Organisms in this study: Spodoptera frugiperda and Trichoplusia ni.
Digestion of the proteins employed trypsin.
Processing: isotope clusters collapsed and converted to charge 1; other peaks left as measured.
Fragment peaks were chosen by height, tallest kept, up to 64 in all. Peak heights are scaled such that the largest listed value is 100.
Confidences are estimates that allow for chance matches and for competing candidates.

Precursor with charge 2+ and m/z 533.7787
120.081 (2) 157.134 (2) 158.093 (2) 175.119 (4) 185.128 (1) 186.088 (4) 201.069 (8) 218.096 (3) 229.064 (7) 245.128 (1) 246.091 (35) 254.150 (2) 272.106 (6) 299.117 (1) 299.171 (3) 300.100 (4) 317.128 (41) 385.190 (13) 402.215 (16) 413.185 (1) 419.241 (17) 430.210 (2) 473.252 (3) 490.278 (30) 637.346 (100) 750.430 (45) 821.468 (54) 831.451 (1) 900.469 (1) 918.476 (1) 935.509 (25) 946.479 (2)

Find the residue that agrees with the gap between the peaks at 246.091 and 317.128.
The step is 71.037; alanine (A) has residue mass 71.037 and matches it.

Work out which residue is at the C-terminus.
R, arginine.

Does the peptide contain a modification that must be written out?
The answer is no.

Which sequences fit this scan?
{"MNALFAPFR": "99%"}

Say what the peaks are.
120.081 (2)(imm. F) 157.134 (2)(internal AL-28) 158.093 (2)(y1-17) 175.119 (4)(y1) 185.128 (1)(internal AL) 186.088 (4)(internal NA) 201.069 (8)(?) 218.096 (3)(a2) 229.064 (7)(b2-17) 245.128 (1)(internal PF) 246.091 (35)(b2) 254.150 (2)(?) 272.106 (6)(?) 299.117 (1)(b3-18) 299.171 (3)(internal NAL) 300.100 (4)(b3-17) 317.128 (41)(b3) 385.190 (13)(?) 402.215 (16)(y3-17) 413.185 (1)(b4-17) 419.241 (17)(y3) 430.210 (2)(b4) 473.252 (3)(y4-17) 490.278 (30)(y4) 637.346 (100)(y5) 750.430 (45)(y6) 821.468 (54)(y7) 831.451 (1)(?) 900.469 (1)(?) 918.476 (1)(y8-17) 935.509 (25)(y8) 946.479 (2)(?)

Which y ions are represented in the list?
y1, y3, y4, y5, y6, y7 and y8.

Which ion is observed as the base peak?
The peak at m/z 637.346 is the ion y5, which here means the last 5 residues (FAPFR), charge 1+.

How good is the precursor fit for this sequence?
The error is -0.1 ppm relative to the theoretical m/z of 533.7788.